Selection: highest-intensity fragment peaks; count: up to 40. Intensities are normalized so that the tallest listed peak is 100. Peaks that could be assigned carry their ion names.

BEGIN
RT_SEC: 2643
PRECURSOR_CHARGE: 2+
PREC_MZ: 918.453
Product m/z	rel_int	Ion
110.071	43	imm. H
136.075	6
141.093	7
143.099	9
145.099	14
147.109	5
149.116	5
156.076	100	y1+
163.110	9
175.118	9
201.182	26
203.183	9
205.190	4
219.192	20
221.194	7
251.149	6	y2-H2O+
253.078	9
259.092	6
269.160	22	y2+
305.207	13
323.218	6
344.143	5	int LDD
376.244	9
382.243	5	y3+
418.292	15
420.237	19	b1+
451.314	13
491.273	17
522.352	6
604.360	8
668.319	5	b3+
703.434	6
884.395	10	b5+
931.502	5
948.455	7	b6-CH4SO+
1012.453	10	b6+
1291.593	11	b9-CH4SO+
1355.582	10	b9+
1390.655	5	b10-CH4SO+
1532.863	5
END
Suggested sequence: [iTRAQ8plex]-DM[Oxidation]TSEQLDDVLLH [99%]
Formula: C70[13C]7H126N19[15N]O29S
Matched intensity: 51%
Backbone bonds with an ion: 8 of 12

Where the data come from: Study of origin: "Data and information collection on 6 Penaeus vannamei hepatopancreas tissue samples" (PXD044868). The sample comes from Penaeus vannamei. The enzyme used for digestion was trypsin. The spectra were recorded on Q Exactive HF.